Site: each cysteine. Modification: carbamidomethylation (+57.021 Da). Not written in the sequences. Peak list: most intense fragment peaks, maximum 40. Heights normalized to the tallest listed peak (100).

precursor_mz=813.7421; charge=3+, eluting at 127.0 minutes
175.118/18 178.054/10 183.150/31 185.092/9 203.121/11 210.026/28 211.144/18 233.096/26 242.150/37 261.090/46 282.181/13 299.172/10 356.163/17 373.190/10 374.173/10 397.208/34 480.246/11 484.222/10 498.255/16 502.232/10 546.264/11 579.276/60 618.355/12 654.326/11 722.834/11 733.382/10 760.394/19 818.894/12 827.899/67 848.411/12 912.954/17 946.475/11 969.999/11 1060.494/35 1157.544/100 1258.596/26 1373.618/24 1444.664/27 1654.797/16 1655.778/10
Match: EMIQLGLPIADTPPDDDSIKDR (confidence 0.99)
Formula: C104H171N27O38S
Theoretical neutral mass: 2438.1999 Da
Intensity explained: 85%
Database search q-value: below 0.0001
From protein: (thale cress) hypothetical protein (At1g14710, A0A178WI74)
Residues: 310-331
Protein's organism: Arabidopsis thaliana
Measured neutral mass: 2438.204 Da
Marked peaks: y1 at 175.118; int. LP-28 at 183.150; int. LP at 211.144; a2 at 233.096; int. IQ at 242.150; b2 at 261.090; int. PIA at 282.181; int. QLG at 299.172; b3-18 at 356.163; int. MIQ at 373.190; b3 at 374.173; int. PIAD at 397.208; b4-18 at 484.222; int. PIADT at 498.255; b4 at 502.232; y10(2+) at 579.276; y5 at 618.355; b6-18 at 654.326; y13(2+) at 722.834; y6 at 733.382; y15-18(2+) at 818.894; y15(2+) at 827.899; y7 at 848.411; y17(2+) at 912.954; y9 at 1060.494; y10 at 1157.544; y11 at 1258.596; y12 at 1373.618; y13 at 1444.664; y15 at 1654.797

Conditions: The biological source of the sample is Arabidopsis thaliana. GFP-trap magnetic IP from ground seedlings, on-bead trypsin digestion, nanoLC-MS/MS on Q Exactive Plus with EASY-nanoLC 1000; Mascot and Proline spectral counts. Experimental condition: material: seedlings, GFP immunoprecipitate. Proteins were digested with trypsin. Instrument for these spectra: Q Exactive Plus.